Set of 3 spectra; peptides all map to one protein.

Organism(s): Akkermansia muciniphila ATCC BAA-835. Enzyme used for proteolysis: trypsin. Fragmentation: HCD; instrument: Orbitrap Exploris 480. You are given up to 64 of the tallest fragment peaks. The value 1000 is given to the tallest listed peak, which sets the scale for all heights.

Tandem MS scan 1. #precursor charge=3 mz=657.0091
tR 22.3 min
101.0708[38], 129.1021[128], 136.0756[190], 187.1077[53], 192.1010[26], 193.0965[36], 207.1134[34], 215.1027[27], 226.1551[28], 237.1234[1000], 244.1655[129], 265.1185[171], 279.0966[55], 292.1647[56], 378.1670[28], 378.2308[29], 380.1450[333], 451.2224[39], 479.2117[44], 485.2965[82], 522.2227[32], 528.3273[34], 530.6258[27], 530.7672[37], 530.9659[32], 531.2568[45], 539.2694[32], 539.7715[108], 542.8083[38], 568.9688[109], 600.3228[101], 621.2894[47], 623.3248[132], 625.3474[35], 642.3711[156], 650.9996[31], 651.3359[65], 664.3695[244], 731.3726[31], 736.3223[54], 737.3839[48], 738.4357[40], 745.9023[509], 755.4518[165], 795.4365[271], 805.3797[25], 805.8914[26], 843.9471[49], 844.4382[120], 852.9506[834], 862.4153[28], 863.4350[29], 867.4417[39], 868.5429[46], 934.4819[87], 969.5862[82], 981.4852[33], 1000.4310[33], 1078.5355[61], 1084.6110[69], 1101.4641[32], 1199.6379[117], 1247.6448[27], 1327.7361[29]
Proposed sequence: TYDVYKDDTLLNRQPK (secure, 99%)
Peak assignments: 101.0708 (immonium Q); 129.1021 (y1-H2O); 136.0756 (immonium Y); 187.1077 (internal DV-CO); 215.1027 (internal DV); 226.1551 (y2-H2O); 237.1234 (a2); 244.1655 (y2); 265.1185 (b2); 279.0966 (internal YD); 292.1647 (internal YK); 378.1670 (internal YDV); 378.2308 (y6++); 380.1450 (b3); 451.2224 (a4); 479.2117 (b4); 485.2965 (y8++); 522.2227 (internal YKDD); 528.3273 (y4); 530.6258 (y13+++); 542.8083 (y9++); 568.9688 (y14+++); 600.3228 (y10++); 623.3248 (y15+++); 625.3474 (y5-NH3); 642.3711 (y5); 650.9996 (parent-H2O+++); 651.3359 (parent-NH3+++); 664.3695 (y11++); 737.3839 (y12-NH3++); 745.9023 (y12++); 755.4518 (y6); 795.4365 (y13++); 843.9471 (y14-H2O++); 844.4382 (y14-NH3++); 852.9506 (y14++); 863.4350 (b14++); 868.5429 (y7); 934.4819 (y15++); 969.5862 (y8); 1000.4310 (b8); 1084.6110 (y9); 1101.4641 (b9); 1199.6379 (y10); 1327.7361 (y11)

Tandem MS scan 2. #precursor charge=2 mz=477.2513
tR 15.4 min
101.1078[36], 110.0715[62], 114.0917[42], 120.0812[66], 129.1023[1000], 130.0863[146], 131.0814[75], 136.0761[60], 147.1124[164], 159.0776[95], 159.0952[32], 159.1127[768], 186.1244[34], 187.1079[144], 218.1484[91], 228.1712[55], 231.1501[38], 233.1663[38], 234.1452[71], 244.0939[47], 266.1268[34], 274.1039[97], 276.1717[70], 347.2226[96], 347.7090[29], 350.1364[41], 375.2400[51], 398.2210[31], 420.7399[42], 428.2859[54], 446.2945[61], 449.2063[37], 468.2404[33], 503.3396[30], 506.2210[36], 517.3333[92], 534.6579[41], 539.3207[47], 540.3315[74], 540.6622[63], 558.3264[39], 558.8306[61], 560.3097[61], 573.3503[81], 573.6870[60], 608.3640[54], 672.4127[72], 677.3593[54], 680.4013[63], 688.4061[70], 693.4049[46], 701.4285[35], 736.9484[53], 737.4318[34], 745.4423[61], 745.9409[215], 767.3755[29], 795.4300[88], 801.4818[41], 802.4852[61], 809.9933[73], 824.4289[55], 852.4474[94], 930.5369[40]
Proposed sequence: TGDYAVISK (secure, 99%)
Peak assignments: 101.1078 (immonium K); 129.1023 (y1-H2O); 130.0863 (y1-NH3); 131.0814 (a2); 136.0761 (immonium Y); 147.1124 (y1); 159.0776 (b2); 234.1452 (y2); 274.1039 (b3); 347.2226 (y3); 350.1364 (internal DYA); 398.2210 (y7++); 428.2859 (y4-H2O); 446.2945 (y4); 449.2063 (internal DYAV); 468.2404 (parent-H2O++); 517.3333 (y5); 680.4013 (y6); 795.4300 (y7); 852.4474 (y8)

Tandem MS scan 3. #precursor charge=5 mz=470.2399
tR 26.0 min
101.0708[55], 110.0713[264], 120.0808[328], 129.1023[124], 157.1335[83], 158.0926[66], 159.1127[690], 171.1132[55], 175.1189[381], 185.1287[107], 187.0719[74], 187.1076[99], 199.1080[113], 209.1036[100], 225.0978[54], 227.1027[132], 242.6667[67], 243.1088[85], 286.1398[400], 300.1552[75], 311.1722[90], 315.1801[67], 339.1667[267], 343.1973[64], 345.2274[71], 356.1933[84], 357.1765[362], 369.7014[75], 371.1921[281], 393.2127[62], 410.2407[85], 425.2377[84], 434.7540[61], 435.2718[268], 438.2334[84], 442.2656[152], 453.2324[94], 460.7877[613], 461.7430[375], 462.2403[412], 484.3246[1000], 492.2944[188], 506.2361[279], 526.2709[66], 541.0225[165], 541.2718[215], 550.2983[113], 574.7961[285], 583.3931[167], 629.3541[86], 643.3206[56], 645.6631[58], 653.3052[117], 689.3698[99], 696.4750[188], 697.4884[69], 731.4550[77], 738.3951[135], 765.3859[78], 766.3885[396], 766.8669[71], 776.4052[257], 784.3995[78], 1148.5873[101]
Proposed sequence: SVPEYKNPFHPSTYAHFVAR (secure, 99%)
Peak assignments: 110.0713 (immonium H); 120.0808 (immonium F); 158.0926 (y1-NH3); 159.1127 (a2); 175.1189 (y1); 187.1076 (b2); 286.1398 (internal PST); 315.1801 (y5++); 345.2274 (y3); 492.2944 (y4); 526.2709 (y9++); 574.7961 (y10++); 629.3541 (y5); 643.3206 (y11++); 645.6631 (y16+++); 765.3859 (y13++); 1148.5873 (y10)
Probable co-eluting peptide: QNLVPLVR (2+, m/z 469.79): 243.1088 (b2); 356.1933 (b3); 484.3246 (y4); 583.3931 (y5); 696.4750 (y6)

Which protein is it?
ErfK/YbiS/YcfS/YnhG family protein (Amuc_0820, B2UQB8).

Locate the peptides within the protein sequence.
SVPEYKNPFHPSTYAHFVAR (39-58), TYDVYKDDTLLNRQPK (64-79), TGDYAVISK (118-126).

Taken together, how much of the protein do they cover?
Of the 243 residues in the protein, the peptides cover 45, or 19%.